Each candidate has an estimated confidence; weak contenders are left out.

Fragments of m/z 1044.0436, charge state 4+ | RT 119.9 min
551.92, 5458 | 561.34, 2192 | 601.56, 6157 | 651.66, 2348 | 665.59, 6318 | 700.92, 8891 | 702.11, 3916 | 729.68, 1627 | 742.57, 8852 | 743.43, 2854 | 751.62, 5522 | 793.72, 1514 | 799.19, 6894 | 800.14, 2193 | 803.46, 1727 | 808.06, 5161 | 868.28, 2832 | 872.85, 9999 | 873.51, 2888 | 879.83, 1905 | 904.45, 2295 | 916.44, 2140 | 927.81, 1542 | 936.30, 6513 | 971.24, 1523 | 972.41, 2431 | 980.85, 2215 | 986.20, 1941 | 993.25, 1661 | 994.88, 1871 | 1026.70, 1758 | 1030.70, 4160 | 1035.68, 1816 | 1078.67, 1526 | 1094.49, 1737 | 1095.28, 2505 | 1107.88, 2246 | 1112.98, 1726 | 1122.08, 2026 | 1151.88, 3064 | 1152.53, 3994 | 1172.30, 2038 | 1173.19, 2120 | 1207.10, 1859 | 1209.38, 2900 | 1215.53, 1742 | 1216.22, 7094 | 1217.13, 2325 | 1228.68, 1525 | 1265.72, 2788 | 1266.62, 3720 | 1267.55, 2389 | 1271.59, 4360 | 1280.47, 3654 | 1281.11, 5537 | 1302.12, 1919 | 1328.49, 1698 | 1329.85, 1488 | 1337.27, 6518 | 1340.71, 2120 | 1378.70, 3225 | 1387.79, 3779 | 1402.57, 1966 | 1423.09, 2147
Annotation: 561.34 -> y3+; 803.46 -> y5+; 904.45 -> y6+; 1265.72 -> y9+; 1402.57 -> y10+; 936.30 -> y15++; 1107.88 -> y18++; 1172.30 -> y19++; 1215.53 -> y20++; 1280.47 -> y21++; 1423.09 -> y24++; 551.92 -> b5++; 601.56 -> b6++; 665.59 -> b7++; 700.92 -> b8++; 751.62 -> b9++; 808.06 -> b10++; 872.85 -> b11++; 980.85 -> b13++; 1152.53 -> b16++; 1094.49 -> y7+ or b15++; 1329.85 -> b20++ or b7+
Putative peptide: [+229.1629]-K[+229.1629]EEQEVQATLESEEVDLNAGLHGNW[+3.9949]TLENAK[+229.1629]
Estimated confidence: 0.85
Modified residues: a TMT 6/10/11-plex tag on the N-terminus, a TMT 6/10/11-plex tag on K1, oxidation to kynurenine on W25 and a TMT 6/10/11-plex tag on K31; Elemental formula: C171[13C]12H293N44[15N]3O63; Calculated monoisotopic mass: 4172.1482 Da; Error: -0.7 ppm; Cleavages seen: 15 of 30; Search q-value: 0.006; Source protein: ATP-dependent RNA helicase A (DHX9, Q08211); Organism: Homo sapiens; Measured neutral mass: 4172.145 Da

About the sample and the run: The sample was sourced from Homo sapiens. Recorded for this sample: fraction: 18. The protease here was trypsin. The spectra come from Orbitrap Fusion Lumos, and fragmentation was by CID. Fragments were measured at unit resolution, so match them within 0.5 m/z.